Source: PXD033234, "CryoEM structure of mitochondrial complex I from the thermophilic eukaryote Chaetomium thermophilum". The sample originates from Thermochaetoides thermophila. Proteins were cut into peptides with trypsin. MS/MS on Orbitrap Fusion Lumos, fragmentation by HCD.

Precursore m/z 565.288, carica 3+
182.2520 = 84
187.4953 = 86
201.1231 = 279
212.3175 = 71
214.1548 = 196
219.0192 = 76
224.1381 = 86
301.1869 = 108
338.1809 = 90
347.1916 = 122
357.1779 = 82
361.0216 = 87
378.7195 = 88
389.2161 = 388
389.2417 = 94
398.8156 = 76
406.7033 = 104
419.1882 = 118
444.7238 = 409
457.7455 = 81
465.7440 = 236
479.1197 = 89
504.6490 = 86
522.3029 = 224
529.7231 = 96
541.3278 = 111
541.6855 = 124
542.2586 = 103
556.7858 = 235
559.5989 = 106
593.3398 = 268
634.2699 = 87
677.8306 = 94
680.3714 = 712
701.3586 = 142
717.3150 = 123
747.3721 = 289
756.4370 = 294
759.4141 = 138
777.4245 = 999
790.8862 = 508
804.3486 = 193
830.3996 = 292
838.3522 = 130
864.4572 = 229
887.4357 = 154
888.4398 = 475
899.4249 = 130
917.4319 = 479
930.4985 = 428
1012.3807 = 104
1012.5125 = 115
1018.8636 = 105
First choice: LSSREQESPSASFIR
Confidence: 99%
Other contenders: -
PTMs: none; Theoretical neutral mass: 1692.8431 Da; Explained intensity: 49%; Backbone bonds with an ion: 8 of 14; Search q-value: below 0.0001; Protein's organism: Chaetomium thermophilum; Neutral mass: 1692.842 Da; Residues the ladder does not order: S3-Q6, S12-R15
Annotation: 777.4245 [y7], 680.3714 [y6], 790.8862 [y14++], 917.4319 [b8], 389.2161 [y7++], 830.3996 [b7], 747.3721 [y13++], 201.1231 [b2], 593.3398 [y5], 864.4572 [y8], 522.3029 [y4], 701.3586 [b6], 759.4141 [y7-H2O], 899.4249 [b8-H2O], 542.2586 [b10-H2O++]